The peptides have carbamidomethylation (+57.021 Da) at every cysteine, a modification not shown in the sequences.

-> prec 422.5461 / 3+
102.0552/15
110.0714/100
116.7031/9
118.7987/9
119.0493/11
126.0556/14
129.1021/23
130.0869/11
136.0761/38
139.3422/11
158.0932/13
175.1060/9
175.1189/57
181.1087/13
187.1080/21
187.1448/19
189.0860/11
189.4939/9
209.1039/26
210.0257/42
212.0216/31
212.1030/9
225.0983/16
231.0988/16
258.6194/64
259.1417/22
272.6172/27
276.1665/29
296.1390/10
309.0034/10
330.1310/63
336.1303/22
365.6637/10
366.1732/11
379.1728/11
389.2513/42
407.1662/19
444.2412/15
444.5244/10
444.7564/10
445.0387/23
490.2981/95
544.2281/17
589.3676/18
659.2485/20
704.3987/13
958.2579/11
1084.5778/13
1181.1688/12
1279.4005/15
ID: ESHAHDVTITR
Confidence: near certain, 99%
Modifications: none
Chemical formula: C52H84N18O19
Calculated monoisotopic mass: 1264.6160 Da
Mass error: +0.4 ppm
Share of listed intensity explained: 56%
Cleavages seen: 6 of 10
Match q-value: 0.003
Measured neutral mass: 1264.616 Da
Fragment matches: {"102.0552": "a_1", "110.0714": "immonium H", "158.0932": "y_1-NH3", "175.1189": "y_1", "181.1087": "int. HA-CO", "189.0860": "a_2", "209.1039": "int. HA", "225.0983": "int. SH", "259.1417": "y_2-NH3", "272.6172": "b_5-H2O^2+", "276.1665": "y_2", "330.1310": "b_6-H2O^2+", "336.1303": "b_3-H2O", "389.2513": "y_3", "407.1662": "b_4-H2O", "490.2981": "y_4", "544.2281": "b_5-H2O", "589.3676": "y_5", "659.2485": "b_6-H2O", "704.3987": "y_6"}

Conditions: Digestion was done with trypsin. Spectra were recorded on Q Exactive using HCD fragmentation.